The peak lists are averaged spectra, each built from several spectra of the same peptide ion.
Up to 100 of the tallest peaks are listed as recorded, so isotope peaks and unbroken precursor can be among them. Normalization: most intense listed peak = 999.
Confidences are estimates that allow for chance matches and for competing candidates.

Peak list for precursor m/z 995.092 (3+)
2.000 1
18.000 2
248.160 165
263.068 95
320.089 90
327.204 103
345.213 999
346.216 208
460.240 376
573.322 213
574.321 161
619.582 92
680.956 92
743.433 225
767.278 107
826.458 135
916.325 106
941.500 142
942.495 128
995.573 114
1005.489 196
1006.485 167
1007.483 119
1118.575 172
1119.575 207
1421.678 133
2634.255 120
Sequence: GGDGNYGYNAATEEYGN[+0.9840]MIDM[+15.9949]GILDPTK
Confidence: favoured, 70%
Runners-up: GGDGN[+0.9840]YGYNAATEEYGNMIDM[+15.9949]GILDPTK (outside chance, 10%); GGDGNYGYN[+0.9840]AATEEYGNMIDM[+15.9949]GILDPTK (outside chance, 10%)
The fragments leave the site open.
Taxon: Escherichia coli
Fragment ions (first sequence): 248.160 is y2+; 263.068 is int(DM[+15.9949]); 320.089 is int(DM[+15.9949]G); 327.204 is y3-H2O+; 345.213 is y3+; 346.216 is y3+ iso1; 460.240 is y4+; 573.322 is y5+; 574.321 is y5+ iso1; 743.433 is y7+; 826.458 is y8-CH4SO+; 941.500 is y9-CH4SO+; 942.495 is y9-CH4SO+ iso1; 1005.489 is y9+; 1006.485 is y9+ iso1; 1007.483 is y9+ iso2; 1118.575 is y10+; 1119.575 is y10+ iso1

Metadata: Species of origin: Escherichia coli. The data were collected using HCD fragmentation.